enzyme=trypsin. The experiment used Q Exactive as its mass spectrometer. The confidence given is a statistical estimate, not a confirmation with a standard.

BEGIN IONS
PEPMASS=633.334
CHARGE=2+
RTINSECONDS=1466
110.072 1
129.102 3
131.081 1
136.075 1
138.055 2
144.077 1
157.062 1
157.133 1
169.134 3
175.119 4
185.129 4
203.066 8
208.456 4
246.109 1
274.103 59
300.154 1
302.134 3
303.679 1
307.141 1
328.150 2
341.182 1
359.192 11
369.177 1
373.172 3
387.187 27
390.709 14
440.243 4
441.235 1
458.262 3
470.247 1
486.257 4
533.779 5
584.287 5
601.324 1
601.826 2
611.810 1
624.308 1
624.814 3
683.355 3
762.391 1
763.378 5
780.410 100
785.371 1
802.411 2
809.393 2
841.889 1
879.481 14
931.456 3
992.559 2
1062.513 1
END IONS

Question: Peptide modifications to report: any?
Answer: No reportable modification.

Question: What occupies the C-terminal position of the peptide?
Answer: Residue: arginine (R).

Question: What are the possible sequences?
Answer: SDALVPVNHASR
Confidence: 99%

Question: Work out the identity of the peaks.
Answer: 175.119 y1+ | 470.247 y4+ | 584.287 y5+ | 683.355 y6+ | 780.410 y7+ | 390.709 y7++ | 879.481 y8+ | 440.243 y8++ | 992.559 y9+ | 203.066 b2+ | 274.103 b3+ | 387.187 b4+ | 486.257 b5+ | 762.391 y7-H2O+ | 763.378 y7-NH3+ | 369.177 b4-H2O+ | 246.109 a3+ | 359.192 a4+ | 458.262 a5+ | 624.814 precursor-NH3++ | 157.133 internal-AL-CO | 185.129 internal-AL | 300.154 internal-DAL | 110.072 imm. H

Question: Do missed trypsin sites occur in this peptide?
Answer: Zero.